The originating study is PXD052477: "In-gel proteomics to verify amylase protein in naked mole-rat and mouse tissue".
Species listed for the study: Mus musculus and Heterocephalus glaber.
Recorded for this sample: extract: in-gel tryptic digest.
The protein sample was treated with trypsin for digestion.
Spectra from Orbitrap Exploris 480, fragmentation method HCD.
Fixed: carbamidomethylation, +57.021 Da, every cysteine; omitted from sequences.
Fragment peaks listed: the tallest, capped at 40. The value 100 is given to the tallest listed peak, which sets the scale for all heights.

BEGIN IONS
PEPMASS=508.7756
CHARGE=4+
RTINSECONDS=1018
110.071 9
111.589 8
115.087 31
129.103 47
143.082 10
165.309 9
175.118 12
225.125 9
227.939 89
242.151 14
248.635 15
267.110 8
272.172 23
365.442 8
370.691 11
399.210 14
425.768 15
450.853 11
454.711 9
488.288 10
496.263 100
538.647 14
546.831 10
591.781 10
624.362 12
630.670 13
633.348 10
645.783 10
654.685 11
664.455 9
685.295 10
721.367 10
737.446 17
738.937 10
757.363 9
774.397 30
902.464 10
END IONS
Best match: AAM(+15.99)EHAGKQEILLKPHSR, probability 99%
Modified residues: oxidation on M3; Molecular formula: C87H146N28O26S; Precursor error: +2.4 ppm; Intensity explained: 46%; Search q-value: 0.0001; Source protein: Glycerate kinase (GLYCTK, G5AXM5); Species: Heterocephalus glaber
Fragment annotation: imm H at 110.071 | a2 at 115.087 | b2 at 143.082 | y1 at 175.118 | y4++ at 248.635 | EH internal at 267.110 | y3 at 399.210 | y7++ at 425.768 | y4 at 496.263 | y14+++ at 538.647 | y9++ at 546.831 | b11++ at 591.781 | y5 at 624.362 | y16+++ at 630.670 | y6 at 737.446 | y13++ at 738.937